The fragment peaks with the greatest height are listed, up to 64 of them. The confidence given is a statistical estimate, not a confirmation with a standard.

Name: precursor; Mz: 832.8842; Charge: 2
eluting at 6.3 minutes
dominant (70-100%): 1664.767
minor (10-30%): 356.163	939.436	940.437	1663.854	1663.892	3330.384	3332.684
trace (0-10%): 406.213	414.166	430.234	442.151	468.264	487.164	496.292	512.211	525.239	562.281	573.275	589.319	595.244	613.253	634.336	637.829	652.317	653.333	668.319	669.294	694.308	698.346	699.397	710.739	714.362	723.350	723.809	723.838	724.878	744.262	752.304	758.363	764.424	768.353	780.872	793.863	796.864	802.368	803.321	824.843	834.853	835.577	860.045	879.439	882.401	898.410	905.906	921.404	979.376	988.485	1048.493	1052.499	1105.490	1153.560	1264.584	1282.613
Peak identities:
768.353 y6
882.401 y7 +N
939.436 y8 +G
1052.499 y9 +I
1153.560 y10 +T
512.211 b3 +[Carbamidomethyl]-YYQ
613.253 b4 +T
1105.490 b9
921.404 y8-H2O
1264.584 y11-NH3
595.244 b4-H2O
669.294 b11-H2O 2+
356.163 a2
Interpretation: [Carbamidomethyl]-YYQTIGNHASYYK - 70%
Precursor neutral mass: 1663.754 Da

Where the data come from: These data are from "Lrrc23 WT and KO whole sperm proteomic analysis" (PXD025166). Sample origin: Mus musculus. Sperm lysed in 6 M urea, methanol-chloroform precipitation, Rapigest, DTT reduction, iodoacetamide alkylation, in-solution trypsin digestion, C18 tip cleanup; nanoLC C18 18-min gradient on timsTOF Pro, positive mode. The peptides result from digestion with trypsin. These spectra were measured on timsTOF Pro.